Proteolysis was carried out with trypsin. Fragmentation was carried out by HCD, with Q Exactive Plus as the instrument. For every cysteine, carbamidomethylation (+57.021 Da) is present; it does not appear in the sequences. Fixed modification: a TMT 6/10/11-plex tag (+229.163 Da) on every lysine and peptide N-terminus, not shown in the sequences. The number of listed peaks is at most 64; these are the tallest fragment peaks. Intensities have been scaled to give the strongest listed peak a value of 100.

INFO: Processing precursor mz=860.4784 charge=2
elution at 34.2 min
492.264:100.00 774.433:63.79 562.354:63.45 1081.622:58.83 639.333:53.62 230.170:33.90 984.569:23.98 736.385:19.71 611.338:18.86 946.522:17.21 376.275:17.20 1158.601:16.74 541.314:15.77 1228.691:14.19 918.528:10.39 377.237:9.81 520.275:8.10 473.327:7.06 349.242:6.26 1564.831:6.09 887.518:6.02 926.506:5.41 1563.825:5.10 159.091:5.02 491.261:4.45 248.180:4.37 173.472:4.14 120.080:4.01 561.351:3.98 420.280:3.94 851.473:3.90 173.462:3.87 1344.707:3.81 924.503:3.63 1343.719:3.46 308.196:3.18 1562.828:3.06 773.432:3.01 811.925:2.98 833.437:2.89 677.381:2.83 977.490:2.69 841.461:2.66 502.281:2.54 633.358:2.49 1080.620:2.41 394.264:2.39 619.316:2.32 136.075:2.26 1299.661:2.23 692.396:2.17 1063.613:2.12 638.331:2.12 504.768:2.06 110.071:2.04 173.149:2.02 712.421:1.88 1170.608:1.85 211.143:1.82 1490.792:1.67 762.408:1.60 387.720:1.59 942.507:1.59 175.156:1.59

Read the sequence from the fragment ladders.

The neutral mass is 1718.942 Da for the 2+ precursor at m/z 860.4784.

y-ion series, C-terminus onward, starting at 19.018 (water plus a proton):
y1 376.275: +357.257 = K(+229.16)
y2 562.354: +186.079 = W
y3 677.381: +115.027 = D
y4 774.433: +97.052 = P
y5 887.518: +113.085 = L/I
y6 984.569: +97.051 = P
y7 1081.622: +97.053 = P
y8 1228.691: +147.069 = F
y9 1343.719: +115.028 = D
From the final y ion to the whole peptide (MH+): 376.23 = F with the terminal +229.16

From a start of one proton (1.007), the b ions read from the N-terminal end:
b1 377.237: +376.230 = F with the terminal +229.16
b2 492.264: +115.027 = D
b3 639.333: +147.069 = F
b4 736.385: +97.052 = P
b5 833.437: +97.052 = P
b6 946.522: +113.085 = L/I
b8 1158.601: +212.079 = a mass that would fit D + P
Taking water and the last b ion from MH+ leaves 543.34 = a mass that would fit K(+229.16) + W

The matched sequence, FDFPPLPDWK, has a theoretical mass of 1718.944 Da. These steps cannot tell L from I.

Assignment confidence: 99%
Identified fragments: immonium F at 120.080; immonium W at 159.091; PL internal at 211.143; intact tag at 230.170; PPL internal at 308.196; a_1 at 349.242; y_1 at 376.275; b_1 at 377.237; b_2 at 492.264; PPLPD internal at 520.275; y_7++ at 541.314; y_2 at 562.354; a_3 at 611.338; b_3 at 639.333; y_3 at 677.381; b_4 at 736.385; y_4 at 774.433; b_5 at 833.437; parent-H2O++ at 851.473; y_5 at 887.518; a_6 at 918.528; b_6 at 946.522; y_6 at 984.569; y_7-H2O at 1063.613; y_7 at 1081.622; b_8 at 1158.601; y_8 at 1228.691; y_9 at 1343.719